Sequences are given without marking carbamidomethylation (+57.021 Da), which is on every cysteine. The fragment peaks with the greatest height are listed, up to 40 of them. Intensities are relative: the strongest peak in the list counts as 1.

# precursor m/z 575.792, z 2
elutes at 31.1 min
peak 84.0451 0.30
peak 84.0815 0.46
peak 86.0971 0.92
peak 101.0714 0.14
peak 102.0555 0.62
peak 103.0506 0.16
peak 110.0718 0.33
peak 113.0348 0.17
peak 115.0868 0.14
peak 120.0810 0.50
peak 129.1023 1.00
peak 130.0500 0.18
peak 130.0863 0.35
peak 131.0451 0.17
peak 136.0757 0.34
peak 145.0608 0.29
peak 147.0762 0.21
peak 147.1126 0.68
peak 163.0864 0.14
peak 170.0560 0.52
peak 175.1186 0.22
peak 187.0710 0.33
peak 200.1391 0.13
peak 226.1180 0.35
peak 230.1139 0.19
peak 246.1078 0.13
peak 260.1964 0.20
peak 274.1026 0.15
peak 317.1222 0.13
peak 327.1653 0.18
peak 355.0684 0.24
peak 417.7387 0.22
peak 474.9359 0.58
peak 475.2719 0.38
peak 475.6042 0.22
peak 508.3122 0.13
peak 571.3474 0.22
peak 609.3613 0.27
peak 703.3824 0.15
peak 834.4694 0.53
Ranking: {"(+43.01)-SGEPQTFTLK": "near certain"}
Molecular formula: C50H79N13O18
Intensity explained: 58%
Cleavages seen: 6 of 9
Protein's organism: Homo sapiens
Precursor neutral mass: 1149.569 Da
Order taken from the database: G2-E3, P4-Q5, F7-T8
Interpreted peaks:
peak 84.0451 0.30 <imm. E-H2O>
peak 84.0815 0.46 <imm. K-NH3>
peak 86.0971 0.92 <imm. L/I>
peak 101.0714 0.14 <imm. Q>
peak 102.0555 0.62 <imm. E>
peak 103.0506 0.16 <a1>
peak 110.0718 0.33 <?>
peak 113.0348 0.17 <?>
peak 115.0868 0.14 <?>
peak 120.0810 0.50 <imm. F>
peak 129.1023 1.00 <y1-H2O>
peak 130.0500 0.18 <?>
peak 130.0863 0.35 <y1-NH3>
peak 131.0451 0.17 <b1>
peak 136.0757 0.34 <?>
peak 145.0608 0.29 <?>
peak 147.0762 0.21 <?>
peak 147.1126 0.68 <y1>
peak 163.0864 0.14 <?>
peak 170.0560 0.52 <b2-H2O>
peak 175.1186 0.22 <?>
peak 187.0710 0.33 <?>
peak 200.1391 0.13 <?>
peak 226.1180 0.35 <?>
peak 230.1139 0.19 <?>
peak 246.1078 0.13 <?>
peak 260.1964 0.20 <y2>
peak 274.1026 0.15 <?>
peak 317.1222 0.13 <?>
peak 327.1653 0.18 <PQT internal>
peak 355.0684 0.24 <?>
peak 417.7387 0.22 <y7²⁺>
peak 474.9359 0.58 <?>
peak 475.2719 0.38 <?>
peak 475.6042 0.22 <?>
peak 508.3122 0.13 <y4>
peak 571.3474 0.22 <?>
peak 609.3613 0.27 <y5>
peak 703.3824 0.15 <?>
peak 834.4694 0.53 <y7>

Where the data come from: The sample originates from Homo sapiens. Conditions of this sample: material: lung tissue; clinical group: adjacent non-tumor lung; method: label-free LC-MS/MS, Q Exactive, basic reversed-phase fractionation; fraction: bRPLC fraction 06. Enzyme: trypsin. Ion dissociation was performed by HCD.